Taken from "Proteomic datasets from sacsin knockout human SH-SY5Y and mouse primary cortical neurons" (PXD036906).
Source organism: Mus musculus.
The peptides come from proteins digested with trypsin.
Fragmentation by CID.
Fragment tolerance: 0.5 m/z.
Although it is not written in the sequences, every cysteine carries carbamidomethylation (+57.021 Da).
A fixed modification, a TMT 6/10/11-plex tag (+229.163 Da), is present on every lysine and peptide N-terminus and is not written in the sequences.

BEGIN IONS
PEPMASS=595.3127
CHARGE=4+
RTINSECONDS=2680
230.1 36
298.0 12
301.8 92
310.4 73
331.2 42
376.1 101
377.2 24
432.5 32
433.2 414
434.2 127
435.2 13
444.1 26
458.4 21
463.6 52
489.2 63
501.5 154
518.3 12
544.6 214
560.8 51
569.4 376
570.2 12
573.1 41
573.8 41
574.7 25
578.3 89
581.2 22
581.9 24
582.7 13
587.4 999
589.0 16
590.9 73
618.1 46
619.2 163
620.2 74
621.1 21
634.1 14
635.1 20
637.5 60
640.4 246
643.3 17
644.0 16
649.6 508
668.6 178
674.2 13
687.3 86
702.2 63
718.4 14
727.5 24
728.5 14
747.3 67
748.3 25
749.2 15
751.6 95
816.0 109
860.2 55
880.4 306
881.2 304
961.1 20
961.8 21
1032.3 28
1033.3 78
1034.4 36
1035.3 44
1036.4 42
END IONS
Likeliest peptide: LPQGYHPNHVEEEWGK 99%
Mods: only the fixed ones | Chemical formula: C103[13C]8H162N26[15N]2O30 | Error: -0.2 ppm | Neutral mass: 2377.222 Da | Order not shown by the fragments: L1-H6, P7-H9
Marked peaks:
b13^3: 587.4
b14^3: 649.6
y2: 433.2
b13^2: 880.4
b15^3: 668.6
y3: 619.2
b11^3: 501.5
y2 isotope: 434.2
b12^2: 816.0
y1: 376.1
b11^2: 751.6
b10^2: 687.3
y3 isotope: 620.2
b9^2: 637.5
y1 isotope: 377.2
y10^2: 727.5